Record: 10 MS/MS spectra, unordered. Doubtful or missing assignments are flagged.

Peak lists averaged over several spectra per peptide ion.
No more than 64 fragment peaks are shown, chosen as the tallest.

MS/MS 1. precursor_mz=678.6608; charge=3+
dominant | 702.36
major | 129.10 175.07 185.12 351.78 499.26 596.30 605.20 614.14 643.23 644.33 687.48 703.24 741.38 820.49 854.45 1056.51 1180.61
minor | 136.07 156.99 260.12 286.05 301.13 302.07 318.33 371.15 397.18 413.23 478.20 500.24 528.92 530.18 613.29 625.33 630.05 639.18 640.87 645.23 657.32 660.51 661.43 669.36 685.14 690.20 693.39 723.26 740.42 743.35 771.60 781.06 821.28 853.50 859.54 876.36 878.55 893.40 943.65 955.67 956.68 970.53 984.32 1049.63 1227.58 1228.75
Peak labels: y2 +LK = 260.12; y5 +FSY = 657.32; y6 +Y = 820.49; y8 +TQ = 1049.63; y9 +M = 1180.61; b2 +YH = 301.13; b6 = 741.38; b6^2 = 371.15; b7 +I = 854.45; y1-18 = 129.10; b6-18 = 723.26; Y immonium = 136.07
Likeliest peptide: YHLN(deam)DPIMTQYFSYLK (confident, 99%)

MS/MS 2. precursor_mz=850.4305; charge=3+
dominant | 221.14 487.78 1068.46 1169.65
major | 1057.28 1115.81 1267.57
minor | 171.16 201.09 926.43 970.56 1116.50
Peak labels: y10 = 1169.65; y20^2 = 1115.81; b2 +YG = 221.14; b12 = 1267.57; y19-18^2 = 1057.28; b4-18^2 = 201.09
Likeliest peptide: YGVVEFDNNGTAISLEEKPLEPK (tentative, 60%)

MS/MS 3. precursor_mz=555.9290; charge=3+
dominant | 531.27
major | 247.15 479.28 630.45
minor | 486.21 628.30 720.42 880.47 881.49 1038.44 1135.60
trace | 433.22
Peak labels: y4 = 479.28; y6 +QL = 720.42; y7 +C(cam) = 880.47; y9 +AS = 1038.44; y10 +P = 1135.60; b5 = 531.27; b6 +P = 628.30
Likeliest peptide: VDMANPASC(cam)QLFGQK (fairly confident, 90%)

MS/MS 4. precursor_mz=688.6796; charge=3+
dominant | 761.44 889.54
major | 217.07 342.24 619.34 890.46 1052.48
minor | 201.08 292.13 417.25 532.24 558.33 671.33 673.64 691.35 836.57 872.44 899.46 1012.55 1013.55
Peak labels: y3 +EIR = 417.25; y4 +D = 532.24; y5 +S = 619.34; y7 +AA = 761.44; y8 +Q = 889.54; y9 +Y = 1052.48; b2 +SE = 217.07; b5 +LLD = 558.33; b6 +I = 671.33; b8 +NN = 899.46; b9 +L = 1012.55; y8-17 = 872.44; y8 iso1 = 890.46; b9 iso1 = 1013.55
Likeliest peptide: SELLDINNLYQAASDEIR (confident, 99%)

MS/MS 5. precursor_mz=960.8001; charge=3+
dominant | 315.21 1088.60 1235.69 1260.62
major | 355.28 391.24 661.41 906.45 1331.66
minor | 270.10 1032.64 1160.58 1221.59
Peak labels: y7 = 661.41; y12 = 1088.60; y14 +TA = 1260.62; b5^2 = 270.10; b12 = 1221.59; b24^2 = 1160.58; b13-18 = 1331.66
Likeliest peptide: TYDSADLNGGNLQTGLTAGGEALTAVAN(deam)GK (tentative, 60%)

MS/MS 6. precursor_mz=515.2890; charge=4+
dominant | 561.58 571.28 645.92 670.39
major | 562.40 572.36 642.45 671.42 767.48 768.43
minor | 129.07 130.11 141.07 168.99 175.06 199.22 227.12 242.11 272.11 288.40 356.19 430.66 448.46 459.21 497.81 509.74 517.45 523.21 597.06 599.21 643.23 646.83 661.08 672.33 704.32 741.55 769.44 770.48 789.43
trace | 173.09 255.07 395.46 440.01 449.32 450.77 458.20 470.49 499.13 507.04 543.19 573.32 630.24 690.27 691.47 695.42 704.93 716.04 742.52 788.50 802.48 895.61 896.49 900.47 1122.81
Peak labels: y8 = 767.48; y9 +K = 895.61; y9^2 = 448.46; y11^2 +PE = 561.58; y12^2 +A = 597.06; b2 +RN(deam) = 272.11; b4 +GE = 458.20; b2-17 = 255.07; a1 or y1-18 = 129.07; y6 or b5 = 571.28; y7 or b6 = 670.39
Likeliest peptide: RN(deam)GELVVPAPEKPVPQGAAK (confident, 98%)

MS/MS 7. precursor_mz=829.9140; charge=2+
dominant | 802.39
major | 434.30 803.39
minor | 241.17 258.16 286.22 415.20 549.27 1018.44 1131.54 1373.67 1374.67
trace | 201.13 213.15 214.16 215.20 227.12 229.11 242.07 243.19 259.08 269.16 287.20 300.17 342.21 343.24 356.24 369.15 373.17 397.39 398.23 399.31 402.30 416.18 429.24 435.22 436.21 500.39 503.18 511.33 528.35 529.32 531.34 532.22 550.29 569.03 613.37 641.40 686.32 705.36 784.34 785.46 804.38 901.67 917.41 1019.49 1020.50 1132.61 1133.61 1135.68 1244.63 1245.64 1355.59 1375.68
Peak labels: y4 = 434.30; y5 +N(deam) = 549.27; y7 +GV = 705.36; y8 +P = 802.39; y9 +D = 917.41; y10 +T = 1018.44; y11 +L = 1131.54; y12 +L = 1244.63; y13 +E = 1373.67; b2 +WV = 286.22; b3 +E = 415.20; b4 +L = 528.35; b5 +L = 641.40; y2-17 = 229.11; y5-17 = 532.22; y8-18 = 784.34; y8-17 = 785.46; y13-18 = 1355.59; b2-17 = 269.16; a2 = 258.16; a5 = 613.37; y4 iso1 = 435.22; y5 iso1 = 550.29; y8 iso1 = 803.39; y10 iso1 = 1019.49; y11 iso1 = 1132.61; y12 iso1 = 1245.64; y13 iso1 = 1374.67
Likeliest peptide: WVELLTDPGVN(deam)GMAR (confident, 99%)

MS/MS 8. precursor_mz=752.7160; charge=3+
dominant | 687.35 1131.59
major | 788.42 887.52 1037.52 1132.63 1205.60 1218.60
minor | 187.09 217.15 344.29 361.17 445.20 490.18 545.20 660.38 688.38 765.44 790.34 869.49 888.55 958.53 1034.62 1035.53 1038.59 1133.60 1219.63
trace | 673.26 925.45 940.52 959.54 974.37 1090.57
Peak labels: y6 = 687.35; y6^2 = 344.29; y7 +T = 788.42; y8 +V = 887.52; y9 +F = 1034.62; y10 +P = 1131.59; y11 +S = 1218.60; y14^2 +FNV = 790.34; b3 +SWS = 361.17; y8-18 = 869.49; b4-18 = 490.18; b6-18 = 660.38; b17-18^2 = 925.45; y6 iso1 = 688.38; y8 iso1 = 888.55; y10 iso1 = 1132.63; y11 iso1 = 1219.63
Likeliest peptide: SWSFLGFNVSPFVTPNSEIK (fairly confident, 90%)

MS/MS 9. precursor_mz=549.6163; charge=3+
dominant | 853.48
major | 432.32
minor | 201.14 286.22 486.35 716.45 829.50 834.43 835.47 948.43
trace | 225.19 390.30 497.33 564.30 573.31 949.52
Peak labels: y4 = 432.32; y8 = 834.43; y9 +N = 948.43; b2 +SI = 201.14; b5 +SVV = 486.35; y9 iso1 = 949.52
Likeliest peptide: SISVVVNNDDATTGVR (fairly confident, 90%)

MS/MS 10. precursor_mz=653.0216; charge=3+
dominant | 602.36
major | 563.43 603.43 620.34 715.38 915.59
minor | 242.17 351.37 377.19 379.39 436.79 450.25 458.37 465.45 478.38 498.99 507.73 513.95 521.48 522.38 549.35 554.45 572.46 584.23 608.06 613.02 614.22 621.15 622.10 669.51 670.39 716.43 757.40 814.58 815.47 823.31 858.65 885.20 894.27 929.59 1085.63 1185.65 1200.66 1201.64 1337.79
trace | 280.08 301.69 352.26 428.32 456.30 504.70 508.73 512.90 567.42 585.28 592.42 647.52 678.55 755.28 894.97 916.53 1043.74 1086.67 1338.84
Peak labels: y3 +TEK = 377.19; y5 +PQ = 602.36; y6 +L = 715.38; y7 +V = 814.58; y8 +T = 915.59; y8^2 = 458.37; y10 +GL = 1085.63; y11 +N(deam) = 1200.66; y16^2 = 858.65; y17^2 +A = 894.27; b3 +VAA = 242.17; b5 +AH = 450.25; b7 +AV = 620.34; b8 +H = 757.40; b8^2 = 379.39; b9^2 +N(deam) = 436.79; b10^2 +G = 465.45; b12^2 +LT = 572.46; b13^2 +V = 622.10; b14^2 +L = 678.55; b10-18^2 = 456.30; b11-18^2 = 512.90; b12-18^2 = 563.43; b13-18^2 = 613.02; y5^2 or b7-18^2 = 301.69; y12^2 or b14-18^2 = 669.51; y18^2 or b10 = 929.59; y12 or b14-18 = 1337.79; y5 iso1 = 603.43; b7 iso1 = 621.15; y6 iso1 = 716.43; y7 iso1 = 815.47; y8 iso1 = 916.53; y10 iso1 = 1086.67; y11 iso1 = 1201.64
Likeliest peptide: VAAAHAVHN(deam)GLTVLPQTEK (confident, 99%)

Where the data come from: The sample analysed here came from Escherichia coli. Fragmentation method: HCD. The fragment scans are low resolution (about ±0.5 m/z).